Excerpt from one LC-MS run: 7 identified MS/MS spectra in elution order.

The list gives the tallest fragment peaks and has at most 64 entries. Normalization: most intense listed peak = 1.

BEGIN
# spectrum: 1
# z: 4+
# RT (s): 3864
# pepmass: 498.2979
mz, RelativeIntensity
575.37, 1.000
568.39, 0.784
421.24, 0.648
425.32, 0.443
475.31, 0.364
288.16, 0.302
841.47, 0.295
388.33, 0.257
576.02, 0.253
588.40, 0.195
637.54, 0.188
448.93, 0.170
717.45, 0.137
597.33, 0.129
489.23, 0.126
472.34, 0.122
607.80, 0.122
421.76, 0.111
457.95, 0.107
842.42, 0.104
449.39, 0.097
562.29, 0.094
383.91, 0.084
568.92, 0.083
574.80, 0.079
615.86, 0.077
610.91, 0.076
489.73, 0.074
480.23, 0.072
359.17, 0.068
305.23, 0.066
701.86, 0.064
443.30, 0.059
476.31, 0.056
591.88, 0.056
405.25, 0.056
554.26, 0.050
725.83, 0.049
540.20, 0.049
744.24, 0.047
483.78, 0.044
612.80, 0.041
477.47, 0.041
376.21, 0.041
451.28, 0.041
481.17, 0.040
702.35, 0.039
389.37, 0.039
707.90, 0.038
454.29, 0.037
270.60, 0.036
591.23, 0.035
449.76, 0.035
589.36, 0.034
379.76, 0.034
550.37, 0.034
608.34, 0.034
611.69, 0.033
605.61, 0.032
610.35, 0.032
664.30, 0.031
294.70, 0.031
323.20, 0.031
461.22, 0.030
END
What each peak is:
- 288.16: y2+ +LR
- 540.20: y4+ +HD
- 597.33: y5+ +G
- 841.47: y7+ +PF
- 421.24: y7++
- 637.54: y8++ +K[+304.2071]
- 425.32: y8+++
- 701.86: y9++ +E
- 376.21: b1+ +[+304.2071]-A
- 475.31: b2+ +V
- 588.40: b3+ +I
- 717.45: b4+ +E
- 575.37: b5++ +K[+304.2071]
- 568.39: b10+++
- 476.31: b2+ M+1
- 589.36: b3+ M+1
- 842.42: y7+ M+1
Candidate: [+304.2071]-AVIEK[+304.2071]PFGHDLR, confident, 99%
Backbone bonds with an ion: 8 of 11

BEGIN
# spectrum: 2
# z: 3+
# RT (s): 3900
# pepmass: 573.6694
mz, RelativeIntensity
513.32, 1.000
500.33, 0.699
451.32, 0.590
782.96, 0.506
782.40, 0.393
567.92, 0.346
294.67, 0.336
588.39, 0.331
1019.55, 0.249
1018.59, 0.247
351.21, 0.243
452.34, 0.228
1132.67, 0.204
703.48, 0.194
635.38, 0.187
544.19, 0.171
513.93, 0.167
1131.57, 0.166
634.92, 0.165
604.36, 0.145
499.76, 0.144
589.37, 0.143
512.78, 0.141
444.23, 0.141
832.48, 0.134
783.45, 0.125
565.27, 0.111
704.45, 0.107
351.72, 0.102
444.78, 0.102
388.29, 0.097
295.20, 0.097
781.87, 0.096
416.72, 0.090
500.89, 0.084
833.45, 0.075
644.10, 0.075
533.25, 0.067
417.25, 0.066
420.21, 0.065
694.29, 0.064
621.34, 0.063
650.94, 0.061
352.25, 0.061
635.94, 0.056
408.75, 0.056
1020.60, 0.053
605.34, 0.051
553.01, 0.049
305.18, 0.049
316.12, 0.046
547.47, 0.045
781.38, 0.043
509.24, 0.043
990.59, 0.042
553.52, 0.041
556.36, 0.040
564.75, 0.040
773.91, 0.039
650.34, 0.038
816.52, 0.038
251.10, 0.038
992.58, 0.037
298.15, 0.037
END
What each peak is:
- 451.32: y1+ +K[+304.2071]
- 588.39: y2+ +H
- 294.67: y2++
- 351.21: y3++ +L
- 816.52: y4+ +D
- 444.23: y5++ +A
- 650.34: y9++
- 420.21: b1+ +[+304.2071]-D
- 533.25: b2+ +L
- 604.36: b3+ +A
- 703.48: b4+ +V
- 832.48: b5+ +E
- 416.72: b5++
- 1018.59: b7+ +AD
- 1131.57: b8+ +L
- 634.92: b9++ +H
- 499.76: y6-H2O++
- 567.92: precursor-H2O+++
- 589.37: y2+ M+1
- 605.34: b3+ M+1
- 704.45: b4+ M+1
- 833.45: b5+ M+1
Candidate: [+304.2071]-DLAVEADLHK[+304.2071], confident, 99%
Backbone bonds with an ion: 9 of 9

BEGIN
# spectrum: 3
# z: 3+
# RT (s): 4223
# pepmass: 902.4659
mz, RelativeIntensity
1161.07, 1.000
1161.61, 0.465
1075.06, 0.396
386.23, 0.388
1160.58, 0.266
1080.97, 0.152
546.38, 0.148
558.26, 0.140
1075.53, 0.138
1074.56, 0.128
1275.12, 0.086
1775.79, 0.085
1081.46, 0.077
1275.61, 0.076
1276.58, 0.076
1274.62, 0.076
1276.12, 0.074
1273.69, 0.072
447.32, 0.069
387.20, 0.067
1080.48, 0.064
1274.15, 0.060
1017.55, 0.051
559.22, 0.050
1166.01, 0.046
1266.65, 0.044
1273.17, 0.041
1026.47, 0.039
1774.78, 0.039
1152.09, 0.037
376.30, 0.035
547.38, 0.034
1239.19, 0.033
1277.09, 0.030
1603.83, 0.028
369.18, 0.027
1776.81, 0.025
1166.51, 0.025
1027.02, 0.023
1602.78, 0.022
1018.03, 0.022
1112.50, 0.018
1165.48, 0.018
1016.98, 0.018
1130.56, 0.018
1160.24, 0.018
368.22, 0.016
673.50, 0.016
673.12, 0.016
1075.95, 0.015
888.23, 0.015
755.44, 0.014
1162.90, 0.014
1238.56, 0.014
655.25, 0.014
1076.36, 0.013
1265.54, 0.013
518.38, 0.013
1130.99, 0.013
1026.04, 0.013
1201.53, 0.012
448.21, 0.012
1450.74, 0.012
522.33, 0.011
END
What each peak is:
- 386.23: y3+ +PNR
- 558.26: y5+ +GD
- 1602.78: y14+
- 1080.97: y21++
- 376.30: b1+ +[+304.2071]-A
- 447.32: b2+ +A
- 546.38: b3+ +V
- 1450.74: b13+
- 1075.06: b19++
- 1161.07: b21++ +GD
- 369.18: y3-NH3+
- 1166.51: y10-H2O+
- 1075.53: a10+
- 387.20: y3+ M+1
- 448.21: b2+ M+1
- 547.38: b3+ M+1
- 559.22: y5+ M+1
Candidate: [+304.2071]-AAVPSGASTGAFEAIELRDGDPNR, probable, 90%
Backbone bonds with an ion: 7 of 23

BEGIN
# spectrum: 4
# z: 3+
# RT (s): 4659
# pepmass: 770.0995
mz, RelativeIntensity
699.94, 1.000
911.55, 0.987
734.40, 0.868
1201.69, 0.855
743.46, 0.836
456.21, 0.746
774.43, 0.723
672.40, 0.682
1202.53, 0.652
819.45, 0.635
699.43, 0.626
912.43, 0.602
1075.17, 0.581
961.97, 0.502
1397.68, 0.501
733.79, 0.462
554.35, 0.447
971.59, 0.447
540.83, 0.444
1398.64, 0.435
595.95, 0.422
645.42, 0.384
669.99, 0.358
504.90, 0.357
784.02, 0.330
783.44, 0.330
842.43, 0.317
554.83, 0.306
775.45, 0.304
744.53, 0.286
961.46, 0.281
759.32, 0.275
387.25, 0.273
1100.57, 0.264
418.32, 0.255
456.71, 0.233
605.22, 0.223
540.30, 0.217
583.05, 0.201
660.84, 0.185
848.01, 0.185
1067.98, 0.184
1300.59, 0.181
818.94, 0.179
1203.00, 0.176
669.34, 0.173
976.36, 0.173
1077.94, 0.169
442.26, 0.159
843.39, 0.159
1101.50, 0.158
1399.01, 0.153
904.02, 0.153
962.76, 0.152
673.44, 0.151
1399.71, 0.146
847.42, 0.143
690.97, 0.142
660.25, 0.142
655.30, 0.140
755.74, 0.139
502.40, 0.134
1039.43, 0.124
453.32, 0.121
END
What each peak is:
- 387.25: y3+ +LVR
- 502.40: y4+ +D
- 672.40: y6+ +GI
- 743.46: y7+ +A
- 842.43: y8+ +V
- 971.59: y9+ +E
- 1100.57: y10+ +E
- 1201.69: y11+ +T
- 1300.59: y12+ +V
- 1397.68: y13+ +P
- 699.43: y13++
- 418.32: b1+ +[+304.2071]-L
- 645.42: b3+ +QV
- 774.43: b4+ +E
- 911.55: b5+ +H
- 456.21: b5++
- 504.90: b6++ +P
- 554.35: b7++ +V
- 669.34: b9++ +TE
- 733.79: b10++ +E
- 783.44: b11++ +V
- 818.94: b12++ +A
- 847.42: b13++ +G
- 904.02: b14++ +I
- 961.97: b15++ +D
- 1067.98: b17++ +LV
- 655.30: y6-NH3+
- 660.84: b9-NH3++ or b9-H2O++
- 673.44: y6+ M+1
- 744.53: y7+ M+1
- 775.45: b4+ M+1
- 843.39: y8+ M+1
- 912.43: b5+ M+1
- 1101.50: y10+ M+1
- 1202.53: y11+ M+1
- 1398.64: y13+ M+1
Candidate: [+304.2071]-LQVEHPVTEEVAGIDLVR, confident, 99%
Backbone bonds with an ion: 15 of 17

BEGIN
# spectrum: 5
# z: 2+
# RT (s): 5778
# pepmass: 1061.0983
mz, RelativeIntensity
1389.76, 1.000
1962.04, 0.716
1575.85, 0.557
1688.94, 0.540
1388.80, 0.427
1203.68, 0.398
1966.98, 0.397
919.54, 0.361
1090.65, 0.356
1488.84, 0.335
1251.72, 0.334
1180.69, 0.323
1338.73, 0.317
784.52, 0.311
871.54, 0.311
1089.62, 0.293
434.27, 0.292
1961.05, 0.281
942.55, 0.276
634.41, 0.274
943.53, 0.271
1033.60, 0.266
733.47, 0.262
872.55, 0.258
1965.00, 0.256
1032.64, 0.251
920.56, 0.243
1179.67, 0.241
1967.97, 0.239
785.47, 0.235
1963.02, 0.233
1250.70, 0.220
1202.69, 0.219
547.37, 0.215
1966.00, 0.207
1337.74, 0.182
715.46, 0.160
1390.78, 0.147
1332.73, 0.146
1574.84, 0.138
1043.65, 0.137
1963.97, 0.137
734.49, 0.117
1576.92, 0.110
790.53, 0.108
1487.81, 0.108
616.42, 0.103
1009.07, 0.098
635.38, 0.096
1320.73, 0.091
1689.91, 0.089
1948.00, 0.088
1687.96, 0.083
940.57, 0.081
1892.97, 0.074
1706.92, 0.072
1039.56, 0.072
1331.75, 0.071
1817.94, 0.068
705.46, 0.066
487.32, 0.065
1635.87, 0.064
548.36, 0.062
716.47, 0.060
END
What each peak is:
- 487.32: y5+
- 784.52: y8+ +PTV
- 871.54: y9+ +S
- 942.55: y10+ +A
- 1089.62: y11+ +F
- 1202.69: y12+ +L
- 1331.75: y13+ +E
- 1388.80: y14+ +G
- 1487.81: y15+ +V
- 1574.84: y16+ +S
- 1687.96: y17+ +L
- 434.27: b1+ +[+304.2071]-E
- 547.37: b2+ +L
- 634.41: b3+ +S
- 733.47: b4+ +V
- 790.53: b5+ +G
- 919.54: b6+ +E
- 1032.64: b7+ +L
- 1179.67: b8+ +F
- 1250.70: b9+ +A
- 1337.74: b10+ +S
- 616.42: b3-H2O+
- 715.46: b4-H2O+
- 705.46: a4+
- 548.36: b2+ M+1
- 635.38: b3+ M+1
- 734.49: b4+ M+1
- 920.56: b6+ M+1
Candidate: [+304.2071]-ELSVGELFASPTVAGLAR, confident, 99%
Backbone bonds with an ion: 11 of 17

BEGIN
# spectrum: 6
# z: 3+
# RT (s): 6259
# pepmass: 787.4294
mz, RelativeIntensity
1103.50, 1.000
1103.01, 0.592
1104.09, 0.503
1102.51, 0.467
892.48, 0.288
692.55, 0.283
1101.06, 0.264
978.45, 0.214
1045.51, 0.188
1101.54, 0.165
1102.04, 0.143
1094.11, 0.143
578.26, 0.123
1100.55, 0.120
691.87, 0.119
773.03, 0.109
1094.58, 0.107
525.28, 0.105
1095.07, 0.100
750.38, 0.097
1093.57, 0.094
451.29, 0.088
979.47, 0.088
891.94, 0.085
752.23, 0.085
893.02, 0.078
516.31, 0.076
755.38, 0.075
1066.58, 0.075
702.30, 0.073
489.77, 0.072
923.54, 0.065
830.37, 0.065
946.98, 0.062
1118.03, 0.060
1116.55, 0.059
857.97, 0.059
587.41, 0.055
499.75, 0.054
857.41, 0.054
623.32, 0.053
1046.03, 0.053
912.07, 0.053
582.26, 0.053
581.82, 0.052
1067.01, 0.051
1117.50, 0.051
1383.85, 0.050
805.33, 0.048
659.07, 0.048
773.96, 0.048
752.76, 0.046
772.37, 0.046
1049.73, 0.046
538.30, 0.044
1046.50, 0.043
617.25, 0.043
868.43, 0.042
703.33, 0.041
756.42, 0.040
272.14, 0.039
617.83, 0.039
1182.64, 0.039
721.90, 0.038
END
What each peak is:
- 272.14: y2+ +PR
- 772.37: y6+
- 691.87: y12++
- 892.48: y16++
- 578.26: b3+ +[+304.2071]-TGD
- 750.38: b5+ +TA
- 978.45: b7+ +LD
- 525.28: b8++ +A
- 581.82: b9++ +L
- 617.25: b10++ +A
- 923.54: b15++
- 1045.51: b17++ +SR
- 1093.57: b18++ +P
- 755.38: y6-NH3+
- 868.43: y7-NH3+
- 756.42: y6-NH3+ M+1
- 979.47: b7+ M+1
Candidate: [+304.2071]-TGDTALDALAELIEQSRPR, probable, 90%
Backbone bonds with an ion: 10 of 18

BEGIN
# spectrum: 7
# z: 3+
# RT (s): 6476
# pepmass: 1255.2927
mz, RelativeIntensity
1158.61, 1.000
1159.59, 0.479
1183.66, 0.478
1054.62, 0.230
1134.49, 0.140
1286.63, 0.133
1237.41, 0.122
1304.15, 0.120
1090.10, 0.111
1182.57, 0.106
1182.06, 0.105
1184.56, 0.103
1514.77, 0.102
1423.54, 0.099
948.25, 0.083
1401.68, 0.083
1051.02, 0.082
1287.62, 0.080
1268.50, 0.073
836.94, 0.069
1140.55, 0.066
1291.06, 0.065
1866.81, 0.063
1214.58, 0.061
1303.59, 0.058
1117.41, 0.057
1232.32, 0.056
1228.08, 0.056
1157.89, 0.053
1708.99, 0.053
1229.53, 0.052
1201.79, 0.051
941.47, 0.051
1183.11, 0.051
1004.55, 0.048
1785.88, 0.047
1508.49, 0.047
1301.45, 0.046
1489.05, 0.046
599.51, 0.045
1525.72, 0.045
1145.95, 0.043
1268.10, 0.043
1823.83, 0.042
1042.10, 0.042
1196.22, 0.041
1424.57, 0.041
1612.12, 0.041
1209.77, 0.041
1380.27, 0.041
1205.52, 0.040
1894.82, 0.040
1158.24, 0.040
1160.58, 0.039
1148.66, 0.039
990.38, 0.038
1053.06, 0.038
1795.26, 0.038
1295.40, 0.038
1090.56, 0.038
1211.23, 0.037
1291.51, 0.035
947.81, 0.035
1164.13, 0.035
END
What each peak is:
- 990.38: y10+
- 1158.61: y12+ +PA
- 1229.53: y13+ +A
- 1286.63: y14+ +G
- 1401.68: y15+ +D
- 1514.77: y16+ +L
- 1291.06: y27++
- 941.47: b6+
- 1054.62: b7+ +L
- 1183.66: b8+ +E
- 1708.99: b13+
- 1823.83: b14+ +D
- 1894.82: b15+ +A
- 948.25: b15++
- 1090.10: b18++ +ING
- 1182.57: b20++ +AL
- 1268.10: b22++ +DG
- 1303.59: b23++ +A
- 1140.55: y12-H2O+
- 1159.59: y12+ M+1
- 1184.56: b8+ M+1
- 1287.62: y14+ M+1
Candidate: [+304.2071]-VAGDFFLEPDEALDAINGALDGAPADTDTAGLAAR, probable, 90%
Backbone bonds with an ion: 13 of 34

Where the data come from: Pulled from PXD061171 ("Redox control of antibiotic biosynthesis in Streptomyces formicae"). The analysed material came from Streptomyces formicae. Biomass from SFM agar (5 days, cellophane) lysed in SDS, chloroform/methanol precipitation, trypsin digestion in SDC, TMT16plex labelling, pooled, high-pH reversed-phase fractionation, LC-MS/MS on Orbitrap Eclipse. Sample conditions: material: whole-cell biomass; medium: SFM agar; time: 5 days growth. The proteins underwent trypsin digestion. Fragmentation: CID; instrument: Orbitrap Eclipse. Low-resolution MS/MS; allow 0.5 m/z on fragment masses.